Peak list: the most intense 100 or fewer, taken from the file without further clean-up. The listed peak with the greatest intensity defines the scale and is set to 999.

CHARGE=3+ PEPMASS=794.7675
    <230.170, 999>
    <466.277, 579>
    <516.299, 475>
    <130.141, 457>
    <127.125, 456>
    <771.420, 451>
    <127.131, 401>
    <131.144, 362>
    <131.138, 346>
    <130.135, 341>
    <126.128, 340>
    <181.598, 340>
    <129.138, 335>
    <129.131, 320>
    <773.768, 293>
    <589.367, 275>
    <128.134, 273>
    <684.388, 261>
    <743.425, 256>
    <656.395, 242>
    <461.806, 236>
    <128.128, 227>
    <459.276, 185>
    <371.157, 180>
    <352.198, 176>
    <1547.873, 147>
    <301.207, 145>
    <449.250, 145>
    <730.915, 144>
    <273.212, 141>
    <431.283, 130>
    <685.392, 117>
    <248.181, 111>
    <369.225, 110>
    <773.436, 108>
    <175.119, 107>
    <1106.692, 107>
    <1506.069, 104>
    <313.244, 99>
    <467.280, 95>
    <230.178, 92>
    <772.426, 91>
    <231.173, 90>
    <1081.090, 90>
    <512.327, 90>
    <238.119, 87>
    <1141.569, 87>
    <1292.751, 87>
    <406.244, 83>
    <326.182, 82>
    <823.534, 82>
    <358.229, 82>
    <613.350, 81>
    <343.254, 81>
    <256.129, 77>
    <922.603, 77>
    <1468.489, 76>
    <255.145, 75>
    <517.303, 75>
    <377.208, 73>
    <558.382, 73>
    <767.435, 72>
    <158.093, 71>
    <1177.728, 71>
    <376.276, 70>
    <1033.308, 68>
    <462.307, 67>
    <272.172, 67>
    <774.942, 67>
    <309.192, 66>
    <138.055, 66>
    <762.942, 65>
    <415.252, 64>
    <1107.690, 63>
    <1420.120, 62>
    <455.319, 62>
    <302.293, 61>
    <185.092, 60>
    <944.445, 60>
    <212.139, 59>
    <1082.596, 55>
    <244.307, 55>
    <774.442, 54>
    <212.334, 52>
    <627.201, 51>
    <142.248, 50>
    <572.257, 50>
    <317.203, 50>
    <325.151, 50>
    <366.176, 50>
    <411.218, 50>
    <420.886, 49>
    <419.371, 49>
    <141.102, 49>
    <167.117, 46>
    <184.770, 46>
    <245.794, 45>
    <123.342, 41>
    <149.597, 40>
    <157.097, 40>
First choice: (+229.16)-AGTGPASPSADAM(+15.99)TVK(+229.16)PPPR
Reliability: very strong, 99%
Lower-ranked matches: none
Modifications: a TMT 6/10/11-plex tag on the N-terminus, oxidation on M13 and a TMT 6/10/11-plex tag on K16
Calculated monoisotopic mass: 2381.2779 Da
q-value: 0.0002
Protein match: Contactin-2 (Cntn2, P22063)
Location: 896-915
Measured neutral mass: 2381.281 Da
Residues whose order the peaks leave open: P8-D11, A12-M13
Fragment ions: 126.128 = reporter ion, 127.125 = reporter ion, 127.131 = reporter ion, 128.128 = reporter ion, 128.134 = reporter ion, 129.131 = reporter ion, 129.138 = reporter ion, 130.135 = reporter ion, 130.141 = reporter ion, 131.138 = reporter ion, 131.144 = reporter ion, 158.093 = y(1)-NH3, 175.119 = y(1), 230.170 = intact tag, 231.173 = intact tag isotope, 238.119 = internal TGP-H2O, 255.145 = y(2)-NH3, 256.129 = internal TGP, 272.172 = y(2), 273.212 = a(1), 301.207 = b(1), 352.198 = y(3)-NH3, 358.229 = b(2), 369.225 = y(3), 371.157 = internal PSAD, 431.283 = a(3), 449.250 = y(4)-NH3, 459.276 = b(3), 461.806 = y(6)++, 462.307 = y(6)++ isotope, 466.277 = y(4), 467.280 = y(4) isotope, 512.327 = y(7)++, 516.299 = b(4), 517.303 = b(4) isotope, 558.382 = internal TVK(+229.16), 613.350 = b(5), 656.395 = a(6), 684.388 = b(6), 685.392 = b(6) isotope, 743.425 = a(7), 771.420 = b(7), 772.426 = b(7) isotope, 773.436 = p-CH4SO+++, 773.768 = p-CH4SO+++ isotope, 823.534 = y(5), 922.603 = y(6), 1106.692 = y(8)-CH4SO, 1107.690 = y(8)-CH4SO isotope, 1141.569 = b(11), 1177.728 = y(9)-CH4SO, 1292.751 = y(10)-CH4SO, 1547.873 = y(13)-CH4SO

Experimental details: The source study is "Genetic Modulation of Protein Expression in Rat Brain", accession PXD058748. The sample was sourced from Rattus norvegicus. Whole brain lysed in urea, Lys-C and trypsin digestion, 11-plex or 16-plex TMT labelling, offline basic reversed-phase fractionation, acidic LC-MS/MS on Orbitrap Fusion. Sample conditions: material: whole brain. Proteins were subjected to digestion with trypsin. Spectra from Orbitrap Fusion, fragmentation method HCD.